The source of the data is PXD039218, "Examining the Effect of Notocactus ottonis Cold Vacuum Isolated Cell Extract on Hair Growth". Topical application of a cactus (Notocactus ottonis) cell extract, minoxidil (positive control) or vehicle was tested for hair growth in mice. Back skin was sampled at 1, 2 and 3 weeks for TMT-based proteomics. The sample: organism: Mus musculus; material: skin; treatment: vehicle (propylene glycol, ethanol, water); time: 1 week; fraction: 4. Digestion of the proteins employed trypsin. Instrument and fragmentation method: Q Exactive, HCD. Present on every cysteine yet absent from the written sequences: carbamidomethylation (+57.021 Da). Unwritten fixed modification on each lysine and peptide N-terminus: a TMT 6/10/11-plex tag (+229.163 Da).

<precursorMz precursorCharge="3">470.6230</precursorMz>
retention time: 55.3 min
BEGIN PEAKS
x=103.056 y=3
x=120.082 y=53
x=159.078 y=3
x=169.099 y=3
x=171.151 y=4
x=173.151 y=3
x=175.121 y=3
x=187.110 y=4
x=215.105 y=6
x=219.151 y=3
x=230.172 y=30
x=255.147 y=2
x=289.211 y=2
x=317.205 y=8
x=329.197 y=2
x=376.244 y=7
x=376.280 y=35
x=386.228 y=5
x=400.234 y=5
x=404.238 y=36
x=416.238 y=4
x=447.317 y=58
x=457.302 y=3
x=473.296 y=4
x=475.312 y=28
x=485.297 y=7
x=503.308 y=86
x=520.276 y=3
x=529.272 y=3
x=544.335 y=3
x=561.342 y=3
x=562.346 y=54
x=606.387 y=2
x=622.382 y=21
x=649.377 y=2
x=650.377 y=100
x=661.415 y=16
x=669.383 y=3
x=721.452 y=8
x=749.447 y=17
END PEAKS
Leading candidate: SSVFVVDAK
Confidence: 99%
Monoisotopic mass: 1408.8332 Da | Share of listed intensity explained: 91% | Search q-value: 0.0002 | Neutral mass: 1408.847 Da | Residues the ladder does not order: none
Ion assignments: imm(F) (120.08), internal SV-18 (169.10), internal SV (187.11), internal VD (215.11), whole tag (230.17), a(1) (289.21), b(1) (317.21), a(2) (376.24), y(1) (376.28), b(2)-18 (386.23), b(2) (404.24), y(2) (447.32), a(3) (475.31), b(3)-18 (485.30), b(3) (503.31), y(3)-18 (544.34), y(3) (562.35), a(4) (622.38), b(4) (650.38), y(4) (661.42), a(5) (721.45), b(5) (749.45)